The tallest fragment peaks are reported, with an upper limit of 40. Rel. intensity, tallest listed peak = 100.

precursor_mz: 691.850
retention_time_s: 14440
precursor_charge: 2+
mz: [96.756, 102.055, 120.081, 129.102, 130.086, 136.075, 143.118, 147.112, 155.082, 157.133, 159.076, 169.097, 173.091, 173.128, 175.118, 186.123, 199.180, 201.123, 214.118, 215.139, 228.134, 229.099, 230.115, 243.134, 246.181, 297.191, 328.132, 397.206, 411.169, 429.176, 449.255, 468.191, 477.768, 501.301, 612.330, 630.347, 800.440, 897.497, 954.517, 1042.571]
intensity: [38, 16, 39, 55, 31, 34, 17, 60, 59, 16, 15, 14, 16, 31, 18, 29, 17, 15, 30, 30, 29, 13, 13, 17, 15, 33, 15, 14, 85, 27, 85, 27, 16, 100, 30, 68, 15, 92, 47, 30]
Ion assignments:
147.112 → y1 +K
246.181 → y2 +V
501.301 → y5 +PAS
630.347 → y6 +E
800.440 → y8 +GI
897.497 → y9 +P
449.255 → y9++
954.517 → y10 +G
477.768 → y10++
328.132 → b3 +C(+39.99)IA
429.176 → b4 +T
129.102 → y1-H2O
130.086 → y1-NH3
612.330 → y6-H2O
411.169 → b4-H2O
468.191 → b5-H2O
229.099 → a2
155.082 → int. GP
159.076 → int. TG
169.097 → int. PA
173.091 → int. AT
215.139 → int. IE-CO
230.115 → int. ATG
243.134 → int. IE
397.206 → int. PGIE
102.055 → imm E
Matches:
  C(+39.99)IATGPGIEPASVK, leaning, 70%

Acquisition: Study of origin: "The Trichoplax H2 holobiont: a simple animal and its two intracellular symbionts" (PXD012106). The sample is from Trichoplax sp. H2. Conditions of this sample: material: whole animals. Protease for the digest: trypsin. The spectra come from Q Exactive, and fragmentation was by HCD.